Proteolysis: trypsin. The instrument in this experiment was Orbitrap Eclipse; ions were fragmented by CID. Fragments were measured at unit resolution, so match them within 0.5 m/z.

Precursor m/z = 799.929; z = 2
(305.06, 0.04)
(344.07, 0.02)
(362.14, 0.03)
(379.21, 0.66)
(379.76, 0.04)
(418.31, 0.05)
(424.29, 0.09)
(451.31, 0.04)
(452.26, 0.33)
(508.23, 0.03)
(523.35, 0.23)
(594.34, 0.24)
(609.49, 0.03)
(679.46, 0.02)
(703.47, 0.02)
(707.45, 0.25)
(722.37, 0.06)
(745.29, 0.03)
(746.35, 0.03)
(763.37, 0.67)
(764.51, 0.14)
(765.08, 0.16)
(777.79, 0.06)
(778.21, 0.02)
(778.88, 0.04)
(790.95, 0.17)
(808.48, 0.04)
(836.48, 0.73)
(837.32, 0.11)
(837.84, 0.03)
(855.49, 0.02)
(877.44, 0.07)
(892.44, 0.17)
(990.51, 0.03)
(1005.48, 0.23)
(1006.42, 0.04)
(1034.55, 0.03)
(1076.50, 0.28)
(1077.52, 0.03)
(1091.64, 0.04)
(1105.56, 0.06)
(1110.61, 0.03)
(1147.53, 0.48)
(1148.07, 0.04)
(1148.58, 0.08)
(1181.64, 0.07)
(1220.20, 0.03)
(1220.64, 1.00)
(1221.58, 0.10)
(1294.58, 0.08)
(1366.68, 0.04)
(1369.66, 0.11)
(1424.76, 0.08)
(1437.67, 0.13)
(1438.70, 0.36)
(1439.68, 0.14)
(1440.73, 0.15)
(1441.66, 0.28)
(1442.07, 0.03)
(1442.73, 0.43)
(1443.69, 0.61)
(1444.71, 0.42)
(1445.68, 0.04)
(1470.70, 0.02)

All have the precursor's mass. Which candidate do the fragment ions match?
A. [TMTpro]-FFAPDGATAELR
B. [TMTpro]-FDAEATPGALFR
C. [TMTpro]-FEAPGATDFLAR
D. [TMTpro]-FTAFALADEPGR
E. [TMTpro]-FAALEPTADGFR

Answer E: [TMTpro]-FAALEPTADGFR. Matches (b and y ions) = 3 for A, 3 for B, 6 for C, 5 for D and 15 for E.

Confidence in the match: 99%
Labelled peaks: 305.06 -> y2-NH3 | 362.14 -> y3-NH3 | 379.21 -> y3 | 424.29 -> a1 | 452.26 -> b1 | 523.35 -> b2 | 594.34 -> b3 | 679.46 -> a4 | 707.45 -> b4 | 745.29 -> y7-H2O | 746.35 -> y7-NH3 | 763.37 -> y7 | 764.51 -> y7 isotope | 790.95 -> prec-H2O²⁺ | 808.48 -> a5 | 836.48 -> b5 | 837.32 -> b5 isotope | 892.44 -> y8 | 1005.48 -> y9 | 1006.42 -> y9 isotope | 1034.55 -> b7 | 1076.50 -> y10 | 1077.52 -> y10 isotope | 1105.56 -> b8 | 1147.53 -> y11 | 1220.64 -> b9 | 1221.58 -> b9 isotope | 1424.76 -> b11